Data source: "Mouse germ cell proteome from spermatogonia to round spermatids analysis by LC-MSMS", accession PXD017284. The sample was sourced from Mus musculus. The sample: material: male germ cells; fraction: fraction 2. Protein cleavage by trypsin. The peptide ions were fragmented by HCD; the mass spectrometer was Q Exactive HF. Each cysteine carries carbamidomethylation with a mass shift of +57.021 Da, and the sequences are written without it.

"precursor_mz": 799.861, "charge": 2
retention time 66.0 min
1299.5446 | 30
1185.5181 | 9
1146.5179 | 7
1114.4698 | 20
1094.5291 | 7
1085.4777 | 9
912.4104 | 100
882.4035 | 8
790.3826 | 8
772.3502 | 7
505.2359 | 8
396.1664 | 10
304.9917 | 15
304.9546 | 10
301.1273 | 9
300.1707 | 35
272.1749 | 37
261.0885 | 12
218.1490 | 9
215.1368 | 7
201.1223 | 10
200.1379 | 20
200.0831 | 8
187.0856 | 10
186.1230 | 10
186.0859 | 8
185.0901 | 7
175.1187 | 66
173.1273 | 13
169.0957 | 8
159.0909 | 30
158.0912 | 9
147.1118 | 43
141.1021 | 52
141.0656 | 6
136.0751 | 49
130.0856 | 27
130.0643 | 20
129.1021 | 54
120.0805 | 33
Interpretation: LWNASDPFYTNDR
Match confidence: 99%
Mods: none | Calculated mass: 1597.7161 Da | Intensity explained: 53% | Bond coverage: 6 of 12 | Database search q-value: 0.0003 | Protein's organism: Mus musculus | Observed mass: 1597.707 Da | Order not fixed by the main ion series: L1-W2, S5-D6, P7-Y9, T10-D12
Marked peaks: 120.0805 imm. F; 136.0751 imm. Y; 158.0912 y(1)-NH3; 159.0909 imm. W; 175.1187 y(1); 186.0859 internal NA; 272.1749 a(2); 300.1707 b(2); 301.1273 internal WN; 505.2359 y(4); 912.4104 y(7); 1114.4698 y(9); 1185.5181 y(10); 1299.5446 y(11)